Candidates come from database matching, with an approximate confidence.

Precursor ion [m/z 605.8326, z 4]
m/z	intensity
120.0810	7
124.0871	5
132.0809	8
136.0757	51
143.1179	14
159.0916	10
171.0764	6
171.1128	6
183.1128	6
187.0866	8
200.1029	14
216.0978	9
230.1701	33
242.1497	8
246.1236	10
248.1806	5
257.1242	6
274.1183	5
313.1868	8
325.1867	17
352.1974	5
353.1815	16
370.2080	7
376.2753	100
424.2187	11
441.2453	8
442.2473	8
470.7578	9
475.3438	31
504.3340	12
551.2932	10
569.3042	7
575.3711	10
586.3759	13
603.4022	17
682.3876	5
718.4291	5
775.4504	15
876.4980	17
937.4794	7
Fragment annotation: y1 +K(+229.16) (376.2753) | y2 +V (475.3438) | y3 +Q (603.4022) | y4 +D (718.4291) | y5 +G (775.4504) | y6 +T (876.4980) | b2 +QA (200.1029) | b3 +G (257.1242) | b4 +I (370.2080) | b5 +A (441.2453) | b6 +Q (569.3042) | b7 +L (682.3876) | y3-NH3 (586.3759) | b4-H2O (352.1974) | b4-NH3 (353.1815) | b5-NH3 (424.2187) | b6-H2O (551.2932) | internal-GI-CO (143.1179) | internal-GI (171.1128) | internal-TN (216.0978) | internal-QL (242.1497) | internal-IAQ (313.1868) | immonium Y (136.0757) | tag ion (230.1701)
Putative peptide: QAGIAQLYGIAGSTNVTGDQVK(+229.16) (prob. 0.99)
Monoisotopic mass: 2419.2910 Da; Precursor error: +4.3 ppm; Bond coverage: 12 of 21; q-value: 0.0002; From protein: Fructose-1,6-bisphosphatase 1 (Fbp1, Q9QXD6); Location: 51-72

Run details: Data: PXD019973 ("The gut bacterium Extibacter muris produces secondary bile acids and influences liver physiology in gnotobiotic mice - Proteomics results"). The sample originates from Mus musculus. Mice were colonized from birth with the minimal microbiota Oligo-MM with or without Extibacter muris and fed a low-fat or high-fat diet for eight weeks. Liver proteomes were measured by TMT-labelled untargeted proteomics to assess the effect of E. muris colonization. Conditions of this sample: material: liver. The proteins had been digested by trypsin. Spectrometer: Q Exactive HF.